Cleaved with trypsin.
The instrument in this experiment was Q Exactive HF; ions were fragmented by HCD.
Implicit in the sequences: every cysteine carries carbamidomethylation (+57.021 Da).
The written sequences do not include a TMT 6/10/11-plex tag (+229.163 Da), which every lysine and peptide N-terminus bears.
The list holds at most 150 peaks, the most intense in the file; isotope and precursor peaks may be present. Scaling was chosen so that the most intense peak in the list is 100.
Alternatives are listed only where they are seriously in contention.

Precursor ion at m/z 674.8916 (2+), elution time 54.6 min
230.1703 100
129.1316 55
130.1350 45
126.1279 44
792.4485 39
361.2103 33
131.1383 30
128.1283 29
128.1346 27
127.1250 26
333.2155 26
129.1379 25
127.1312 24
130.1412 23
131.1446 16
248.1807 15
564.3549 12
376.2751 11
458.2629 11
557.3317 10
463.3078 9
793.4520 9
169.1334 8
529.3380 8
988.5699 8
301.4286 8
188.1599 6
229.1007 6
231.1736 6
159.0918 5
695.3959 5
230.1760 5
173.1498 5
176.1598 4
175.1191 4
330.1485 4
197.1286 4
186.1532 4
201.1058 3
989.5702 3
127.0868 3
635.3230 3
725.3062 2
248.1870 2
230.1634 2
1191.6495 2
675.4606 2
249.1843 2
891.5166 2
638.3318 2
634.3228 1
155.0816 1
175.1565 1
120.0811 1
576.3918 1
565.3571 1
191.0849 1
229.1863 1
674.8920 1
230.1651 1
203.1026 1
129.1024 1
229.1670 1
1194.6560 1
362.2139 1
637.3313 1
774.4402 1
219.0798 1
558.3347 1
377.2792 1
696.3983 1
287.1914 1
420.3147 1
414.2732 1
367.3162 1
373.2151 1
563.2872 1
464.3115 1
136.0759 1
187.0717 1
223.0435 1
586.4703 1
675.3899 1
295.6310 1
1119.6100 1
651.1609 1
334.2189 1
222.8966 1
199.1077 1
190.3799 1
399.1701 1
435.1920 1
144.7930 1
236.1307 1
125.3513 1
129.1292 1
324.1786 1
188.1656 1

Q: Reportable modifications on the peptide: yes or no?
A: No modification to report.

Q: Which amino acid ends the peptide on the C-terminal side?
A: K, that is, lysine.

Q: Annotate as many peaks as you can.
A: 126.1279 [reporter ion], 127.1250 [reporter ion], 127.1312 [reporter ion], 128.1283 [reporter ion], 128.1346 [reporter ion], 129.1292 [reporter ion], 129.1316 [reporter ion], 129.1379 [reporter ion], 130.1350 [reporter ion], 130.1412 [reporter ion], 131.1383 [reporter ion], 131.1446 [reporter ion], 169.1334 [int PV-CO], 197.1286 [int PV], 201.1058 [int PM-CO], 229.1007 [int PM], 230.1703 [tag ion], 231.1736 [tag ion isotope], 330.1485 [int PMT], 333.2155 [a1], 334.2189 [a1 isotope], 361.2103 [b1], 362.2139 [b1 isotope], 376.2751 [y1], 377.2792 [y1 isotope], 458.2629 [b2], 463.3078 [y2], 464.3115 [y2 isotope], 529.3380 [a3], 557.3317 [b3], 558.3347 [b3 isotope], 564.3549 [y3], 565.3571 [y3 isotope], 674.8920 [prec 2+], 675.3899 [prec 2+ isotope], 695.3959 [y4], 696.3983 [y4 isotope], 774.4402 [y5-H2O], 792.4485 [y5], 793.4520 [y5 isotope], 891.5166 [y6], 988.5699 [y7], 989.5702 [y7 isotope]

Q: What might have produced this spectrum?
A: MPVPMTSK
Reliability: 99%

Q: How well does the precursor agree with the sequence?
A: The mass error is +2.0 ppm, as the calculated m/z is 674.8903.

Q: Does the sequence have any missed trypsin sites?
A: No site was missed.

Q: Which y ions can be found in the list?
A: y1, y2, y3, y4, y5, y6 and y7.

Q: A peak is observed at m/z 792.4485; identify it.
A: m/z 792.4485 is identified as y5, representing the last 5 residues (PMTSK), charge 1+.